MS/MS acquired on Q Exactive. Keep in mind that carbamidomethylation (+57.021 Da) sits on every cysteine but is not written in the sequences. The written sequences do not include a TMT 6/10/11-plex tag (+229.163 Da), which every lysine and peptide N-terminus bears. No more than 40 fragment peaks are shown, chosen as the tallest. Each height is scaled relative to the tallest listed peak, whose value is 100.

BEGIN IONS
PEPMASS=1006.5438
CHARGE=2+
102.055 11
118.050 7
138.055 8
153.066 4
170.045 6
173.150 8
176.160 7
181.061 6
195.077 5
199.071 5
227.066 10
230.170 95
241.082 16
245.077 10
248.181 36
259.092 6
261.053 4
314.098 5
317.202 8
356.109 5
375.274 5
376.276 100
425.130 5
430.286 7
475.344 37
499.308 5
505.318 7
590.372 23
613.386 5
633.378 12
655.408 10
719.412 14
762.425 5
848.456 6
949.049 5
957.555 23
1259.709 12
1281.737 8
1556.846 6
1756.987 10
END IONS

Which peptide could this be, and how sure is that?
* SLS(ph)RPSSLIEQEK: 0.98

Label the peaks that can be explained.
{"imm E": 102.055, "whole tag": 230.170, "b1": 317.202, "y1": 376.276, "b2": 430.286, "b3-H3PO4": 499.308, "y2": 505.318, "y3": 633.378, "b4-H3PO4": 655.408, "y4": 762.425, "y12++": 848.456, "p-H3PO4++": 957.555, "y9": 1259.709, "b10-H3PO4": 1281.737}

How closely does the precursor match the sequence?
We calculate m/z 1006.5451, so the error is -1.3 ppm.

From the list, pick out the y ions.
y1, y2, y3, y4, y9 and y12.

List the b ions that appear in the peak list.
b1 and b2.